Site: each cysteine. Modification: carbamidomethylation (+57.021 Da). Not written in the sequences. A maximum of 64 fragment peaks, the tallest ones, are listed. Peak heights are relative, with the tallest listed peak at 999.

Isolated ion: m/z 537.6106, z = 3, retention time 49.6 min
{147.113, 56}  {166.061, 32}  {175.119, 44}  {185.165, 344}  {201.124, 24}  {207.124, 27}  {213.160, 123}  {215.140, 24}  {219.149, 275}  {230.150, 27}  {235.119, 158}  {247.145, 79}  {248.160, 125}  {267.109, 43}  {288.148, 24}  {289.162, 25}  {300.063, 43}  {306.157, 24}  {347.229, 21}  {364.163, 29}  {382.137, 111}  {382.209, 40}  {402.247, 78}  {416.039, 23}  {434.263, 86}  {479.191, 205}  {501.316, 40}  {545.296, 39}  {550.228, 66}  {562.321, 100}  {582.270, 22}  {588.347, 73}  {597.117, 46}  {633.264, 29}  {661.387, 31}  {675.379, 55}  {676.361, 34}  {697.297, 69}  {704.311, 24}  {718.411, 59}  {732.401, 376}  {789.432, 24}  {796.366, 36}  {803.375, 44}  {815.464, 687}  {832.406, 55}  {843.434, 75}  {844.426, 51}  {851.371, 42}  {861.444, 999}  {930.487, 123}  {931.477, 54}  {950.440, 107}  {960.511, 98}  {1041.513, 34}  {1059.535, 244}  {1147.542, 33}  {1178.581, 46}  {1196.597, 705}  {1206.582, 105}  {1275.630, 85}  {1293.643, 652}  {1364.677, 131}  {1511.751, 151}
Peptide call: VFAPHEDPGVQSVTK
How sure: 0.99
Could also be: -
Chemical formula: C72H111N19O23
Monoisotopic mass: 1609.8100 Da
Backbone bonds with an ion: 14 of 14
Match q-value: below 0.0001
Measured neutral mass: 1609.810 Da
Residues the ladder does not order: none
Peak annotations: 147.113: y_1+ | 201.124: internal VT | 207.124: internal PH-CO | 219.149: a_2+ | 230.150: y_2-H2O+ | 235.119: internal PH | 247.145: b_2+ | 248.160: y_2+ | 267.109: internal HE | 306.157: internal APH | 347.229: y_3+ | 364.163: internal PHE | 382.137: internal HED | 382.209: internal PGVQ | 434.263: y_4+ | 479.191: internal PHED | 545.296: y_5-NH3+ | 562.321: y_5+ | 633.264: internal PHEDPG | 661.387: y_6+ | 718.411: y_7+ | 796.366: b_7+ | 815.464: y_8+ | 930.487: y_9+ | 950.440: b_9+ | 1041.513: y_10-H2O+ | 1059.535: y_10+ | 1178.581: y_11-H2O+ | 1196.597: y_11+ | 1275.630: y_12-H2O+ | 1293.643: y_12+ | 1364.677: y_13+ | 1511.751: y_14+

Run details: Proteins were cut into peptides with trypsin. The data come from Orbitrap Fusion Lumos.